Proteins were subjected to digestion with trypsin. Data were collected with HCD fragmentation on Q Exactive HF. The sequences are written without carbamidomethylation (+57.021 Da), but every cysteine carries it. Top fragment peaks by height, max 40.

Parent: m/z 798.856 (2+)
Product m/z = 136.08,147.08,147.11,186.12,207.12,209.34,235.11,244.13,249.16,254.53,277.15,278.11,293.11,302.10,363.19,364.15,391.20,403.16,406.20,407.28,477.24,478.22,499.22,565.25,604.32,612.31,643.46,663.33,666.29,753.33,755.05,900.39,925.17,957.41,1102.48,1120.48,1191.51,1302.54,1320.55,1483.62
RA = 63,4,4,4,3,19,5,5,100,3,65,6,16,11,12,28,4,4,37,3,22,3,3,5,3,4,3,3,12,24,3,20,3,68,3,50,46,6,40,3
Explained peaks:
| m/z | ion |
|---|---|
| 147.11 | y1 +K |
| 363.19 | y3 +SE |
| 478.22 | y4 +D |
| 565.25 | y5 +S |
| 666.29 | y6 +T |
| 753.33 | y7 +S |
| 900.39 | y8 +F |
| 957.41 | y9 +G |
| 1120.48 | y10 +Y |
| 1191.51 | y11 +A |
| 1320.55 | y12 +E |
| 1483.62 | y13 +Y |
| 277.15 | b2 +IY |
| 406.20 | b3 +E |
| 477.24 | b4 +A |
| 1102.48 | y10-18 |
| 1302.54 | y12-18 |
| 249.16 | a2 |
| 235.11 | int. AY |
| 293.11 | int. YE |
| 364.15 | int. YEA |
| 136.08 | Y immonium |
Candidate: IYEAYGFSTSDSEK
Conf.: 99%
Modifications: none; Formula: C71H101N15O27; Calculated mass: 1595.6991 Da; Bond coverage: 12 of 13; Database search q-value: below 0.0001; Species: Liquorilactobacillus hordei; Stretches of unproven order: S12-E13